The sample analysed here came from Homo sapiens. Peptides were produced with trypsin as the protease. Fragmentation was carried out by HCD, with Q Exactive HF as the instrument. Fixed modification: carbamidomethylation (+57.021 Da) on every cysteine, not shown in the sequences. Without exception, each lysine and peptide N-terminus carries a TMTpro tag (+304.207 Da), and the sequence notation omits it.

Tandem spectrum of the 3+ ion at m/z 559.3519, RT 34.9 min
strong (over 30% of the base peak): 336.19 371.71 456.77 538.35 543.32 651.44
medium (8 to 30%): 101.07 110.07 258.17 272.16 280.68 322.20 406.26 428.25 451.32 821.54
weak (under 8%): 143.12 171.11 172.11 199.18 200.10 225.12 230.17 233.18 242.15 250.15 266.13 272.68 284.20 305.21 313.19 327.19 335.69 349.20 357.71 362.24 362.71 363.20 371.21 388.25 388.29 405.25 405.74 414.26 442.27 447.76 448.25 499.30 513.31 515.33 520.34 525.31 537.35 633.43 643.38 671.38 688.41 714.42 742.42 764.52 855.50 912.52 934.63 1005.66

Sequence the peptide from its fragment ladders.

The precursor m/z of 559.3519 at charge 3+ translates to a neutral mass of 1675.034 Da.

y series | from C-terminus | start H2O + H+ (19.018):
y1 451.32: +432.30 = K(+304.21)
y2 538.35: +87.03 = S
y3 651.44: +113.09 = L/I
y4 764.52: +113.08 = L/I
y5 821.54: +57.02 = G
y6 934.63: +113.09 = L/I
y7 1005.66: +71.03 = A
Remaining mass between the last y ion and MH+: 670.38 = a gap, left open

Take a proton (1.007) as the start and read the b series from the N-terminus:
b1 406.26: +405.25 = T with the terminal +304.21
b2 543.32: +137.06 = H
b3 671.38: +128.06 = Q
b4 742.42: +71.04 = A
b5 855.50: +113.08 = L/I
b6 912.52: +57.02 = G

The peptide THQALGILSK is the match, with a theoretical mass of 1675.028 Da. These steps cannot tell L from I.

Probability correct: 0.99
Peak labels:
- 336.19: b3++
- 371.71: b4++
- 538.35: y2
- 543.32: b2
- 456.77: b6++
- 651.44: y3
- 101.07: Q immonium
- 451.32: y1
- 821.54: y5
- 406.26: b1
- 428.25: b5++
- 110.07: H immonium
- 272.16: b2++
- 671.38: b3
- 515.33: a2
- 305.21: intact tag
- 912.52: b6
- 742.42: b4
- 764.52: y4
- 525.31: b2-H2O
- 362.71: b4-H2O++
- 934.63: y6
- 363.20: b4-NH3++
- 200.10: internal-QA
- 448.25: b6-NH3++
- 143.12: internal-LG-CO
- 172.11: internal-QA-CO
- 855.50: b5
- 171.11: internal-LG
- 643.38: a3
- 242.15: internal-ALG
- 266.13: internal-HQ
- 1005.66: y7
- 327.19: b3-H2O++
- 633.43: y3-H2O
- 520.34: y2-H2O
- 284.20: internal-LGI
- 513.31: b7++
- 447.76: b6-H2O++
- 313.19: internal-QAL
- 714.42: a4